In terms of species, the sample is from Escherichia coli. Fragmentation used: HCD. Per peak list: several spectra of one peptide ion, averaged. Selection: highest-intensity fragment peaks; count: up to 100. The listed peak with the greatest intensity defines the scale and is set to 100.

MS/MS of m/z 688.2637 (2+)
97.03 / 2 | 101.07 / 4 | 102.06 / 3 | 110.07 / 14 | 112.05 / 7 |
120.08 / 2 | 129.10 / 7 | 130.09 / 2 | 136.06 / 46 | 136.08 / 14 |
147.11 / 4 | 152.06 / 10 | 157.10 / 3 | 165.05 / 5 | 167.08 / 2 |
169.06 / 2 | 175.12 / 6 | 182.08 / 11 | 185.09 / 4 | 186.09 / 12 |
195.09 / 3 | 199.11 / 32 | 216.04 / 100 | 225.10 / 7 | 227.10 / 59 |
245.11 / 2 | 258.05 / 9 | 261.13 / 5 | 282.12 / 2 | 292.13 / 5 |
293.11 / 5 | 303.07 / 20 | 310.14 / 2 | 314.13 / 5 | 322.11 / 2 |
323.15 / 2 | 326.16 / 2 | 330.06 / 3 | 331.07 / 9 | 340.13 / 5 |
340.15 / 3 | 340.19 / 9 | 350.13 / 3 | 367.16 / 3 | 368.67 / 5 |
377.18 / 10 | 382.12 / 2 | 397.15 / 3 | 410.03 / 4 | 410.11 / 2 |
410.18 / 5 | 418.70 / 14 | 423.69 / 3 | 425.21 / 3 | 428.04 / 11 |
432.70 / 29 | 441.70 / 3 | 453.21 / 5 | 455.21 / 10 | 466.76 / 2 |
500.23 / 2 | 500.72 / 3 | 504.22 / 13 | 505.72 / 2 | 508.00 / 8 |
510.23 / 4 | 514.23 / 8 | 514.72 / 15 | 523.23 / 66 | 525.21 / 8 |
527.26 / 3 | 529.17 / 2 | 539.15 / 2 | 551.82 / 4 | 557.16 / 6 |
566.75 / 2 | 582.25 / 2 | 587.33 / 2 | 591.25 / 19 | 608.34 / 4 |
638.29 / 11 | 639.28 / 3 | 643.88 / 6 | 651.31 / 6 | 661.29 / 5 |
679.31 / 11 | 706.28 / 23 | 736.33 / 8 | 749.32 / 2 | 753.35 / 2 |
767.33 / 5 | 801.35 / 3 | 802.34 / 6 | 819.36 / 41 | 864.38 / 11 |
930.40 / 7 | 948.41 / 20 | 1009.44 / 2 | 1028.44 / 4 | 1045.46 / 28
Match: Y[+79.9663]SPELDSHGQY, moderate, 65% or YS[+79.9663]PELDSHGQY, very low, 30%
Same sequence; the site is what is uncertain.
From protein: Inhibitor of g-type lysozyme (pliG, P76002)
Position in protein: 89-99
Species: Escherichia coli
Identified fragments for the first candidate:
imm(Q) 101.07
imm(E) 102.06
imm(H) 110.07
imm(Y) 136.08
internal SP-CO 157.10
internal SP-H2O 167.08
y1 182.08
internal SP 185.09
internal GQ 186.09
internal HG 195.09
internal PE-CO 199.11
a1 216.04
internal SH 225.10
internal PE 227.10
internal SHG 282.12
y2-H2O 292.13
y2-NH3 293.11
a2 303.07
y2 310.14
internal SPE 314.13
internal DSH-H2O 322.11
internal HGQ 323.15
b2 331.07
internal DSH 340.13
internal PEL 340.19
y3-NH3 350.13
y3 367.16
internal DSHG 397.15
b3-H2O 410.11
internal SHGQ 410.18
internal LDSH 453.21
internal PELD 455.21
y4 504.22
y9-H2O^2 514.23
y9-NH3^2 514.72
y9^2 523.23
a4 529.17
b4-H2O 539.15
b4 557.16
y10^2 566.75
y5 591.25
p-H3PO4^2 639.28
internal PELDSH 679.31
y6 706.28
y7-H2O 801.35
y7-NH3 802.34
y7 819.36
y8-H2O 930.40
y8 948.41
y9-NH3 1028.44
y9 1045.46